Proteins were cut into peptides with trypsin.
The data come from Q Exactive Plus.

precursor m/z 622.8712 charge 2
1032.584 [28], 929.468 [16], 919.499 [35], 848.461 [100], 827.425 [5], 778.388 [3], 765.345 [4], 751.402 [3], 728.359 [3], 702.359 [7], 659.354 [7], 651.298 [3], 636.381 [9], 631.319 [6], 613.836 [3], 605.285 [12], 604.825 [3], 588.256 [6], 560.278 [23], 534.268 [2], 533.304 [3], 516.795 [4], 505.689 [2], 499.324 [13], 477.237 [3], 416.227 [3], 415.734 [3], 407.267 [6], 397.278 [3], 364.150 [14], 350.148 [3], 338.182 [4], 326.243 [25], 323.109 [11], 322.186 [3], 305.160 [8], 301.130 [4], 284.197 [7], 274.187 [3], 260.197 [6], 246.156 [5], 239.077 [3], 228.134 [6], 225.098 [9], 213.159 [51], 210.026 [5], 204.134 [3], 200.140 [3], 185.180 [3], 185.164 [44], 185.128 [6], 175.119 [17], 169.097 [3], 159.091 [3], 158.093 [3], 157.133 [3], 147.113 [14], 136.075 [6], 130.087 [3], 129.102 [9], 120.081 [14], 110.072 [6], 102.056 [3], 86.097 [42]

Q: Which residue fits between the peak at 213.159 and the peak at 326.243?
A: The gap comes to 113.084. The residue that fits is leucine or isoleucine (L/I), residue mass 113.084.

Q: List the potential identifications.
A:
1. LVLAPDHPLAAK [99%]

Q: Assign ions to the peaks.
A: 86.097 -> immonium L/I; 110.072 -> immonium H; 129.102 -> y1-18; 130.087 -> y1-17; 147.113 -> y1; 157.133 -> int(LA-28); 169.097 -> int(AP); 185.128 -> int(LA); 185.164 -> a2; 200.140 -> y2-18; 213.159 -> b2; 284.197 -> int(VLA); 326.243 -> b3; 350.148 -> int(PDH); 397.278 -> b4; 415.734 -> y8-18(2+); 499.324 -> y5; 516.795 -> y10(2+); 560.278 -> int(PDHPL); 631.319 -> int(PDHPLA); 636.381 -> y6; 751.402 -> y7; 848.461 -> y8; 919.499 -> y9; 1032.584 -> y10

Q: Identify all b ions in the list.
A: b2, b3 and b4.